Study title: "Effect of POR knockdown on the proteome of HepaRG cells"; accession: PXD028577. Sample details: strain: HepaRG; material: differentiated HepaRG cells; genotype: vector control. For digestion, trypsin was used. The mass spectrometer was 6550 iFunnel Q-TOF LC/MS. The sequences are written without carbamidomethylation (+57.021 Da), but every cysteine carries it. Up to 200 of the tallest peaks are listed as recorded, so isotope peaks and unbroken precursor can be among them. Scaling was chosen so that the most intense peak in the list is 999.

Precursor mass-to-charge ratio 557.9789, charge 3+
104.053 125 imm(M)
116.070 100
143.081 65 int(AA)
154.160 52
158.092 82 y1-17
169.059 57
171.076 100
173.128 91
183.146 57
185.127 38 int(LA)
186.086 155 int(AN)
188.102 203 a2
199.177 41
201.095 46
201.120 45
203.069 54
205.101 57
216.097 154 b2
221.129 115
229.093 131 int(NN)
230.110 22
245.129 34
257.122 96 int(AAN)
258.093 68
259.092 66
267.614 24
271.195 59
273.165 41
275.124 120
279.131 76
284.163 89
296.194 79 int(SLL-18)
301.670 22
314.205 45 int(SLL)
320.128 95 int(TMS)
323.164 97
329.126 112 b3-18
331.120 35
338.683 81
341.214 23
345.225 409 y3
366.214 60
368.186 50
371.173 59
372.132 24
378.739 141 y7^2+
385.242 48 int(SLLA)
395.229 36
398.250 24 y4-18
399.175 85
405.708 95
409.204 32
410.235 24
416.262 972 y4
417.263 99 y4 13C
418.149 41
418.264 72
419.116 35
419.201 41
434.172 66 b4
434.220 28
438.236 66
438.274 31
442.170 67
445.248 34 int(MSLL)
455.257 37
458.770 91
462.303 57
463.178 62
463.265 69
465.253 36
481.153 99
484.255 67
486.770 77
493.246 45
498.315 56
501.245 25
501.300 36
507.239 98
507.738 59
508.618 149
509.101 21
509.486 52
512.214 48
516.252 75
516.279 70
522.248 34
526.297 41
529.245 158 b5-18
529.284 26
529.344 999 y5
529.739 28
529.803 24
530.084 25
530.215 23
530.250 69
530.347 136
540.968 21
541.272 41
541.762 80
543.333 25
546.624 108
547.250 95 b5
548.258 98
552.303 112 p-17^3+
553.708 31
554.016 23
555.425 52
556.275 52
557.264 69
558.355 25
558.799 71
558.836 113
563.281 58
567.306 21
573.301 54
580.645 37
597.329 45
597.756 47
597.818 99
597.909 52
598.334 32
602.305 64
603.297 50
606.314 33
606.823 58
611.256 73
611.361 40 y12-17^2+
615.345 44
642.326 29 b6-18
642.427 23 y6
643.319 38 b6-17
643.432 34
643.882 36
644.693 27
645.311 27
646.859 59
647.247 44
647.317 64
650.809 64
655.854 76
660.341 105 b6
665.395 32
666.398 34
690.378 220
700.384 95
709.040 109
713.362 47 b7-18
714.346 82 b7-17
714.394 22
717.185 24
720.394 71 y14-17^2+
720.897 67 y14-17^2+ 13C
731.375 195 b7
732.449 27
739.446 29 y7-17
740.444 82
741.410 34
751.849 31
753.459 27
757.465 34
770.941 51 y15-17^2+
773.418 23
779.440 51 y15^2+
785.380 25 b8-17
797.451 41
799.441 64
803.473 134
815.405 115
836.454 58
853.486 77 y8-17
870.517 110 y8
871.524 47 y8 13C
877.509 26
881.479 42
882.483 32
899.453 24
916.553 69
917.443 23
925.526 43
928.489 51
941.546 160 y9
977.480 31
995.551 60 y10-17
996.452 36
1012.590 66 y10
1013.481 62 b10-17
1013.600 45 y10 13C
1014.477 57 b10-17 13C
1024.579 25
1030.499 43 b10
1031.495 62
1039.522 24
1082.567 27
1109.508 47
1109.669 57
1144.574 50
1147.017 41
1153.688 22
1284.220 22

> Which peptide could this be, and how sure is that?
{"NTMSLLAANNLLAGLR": "99%"}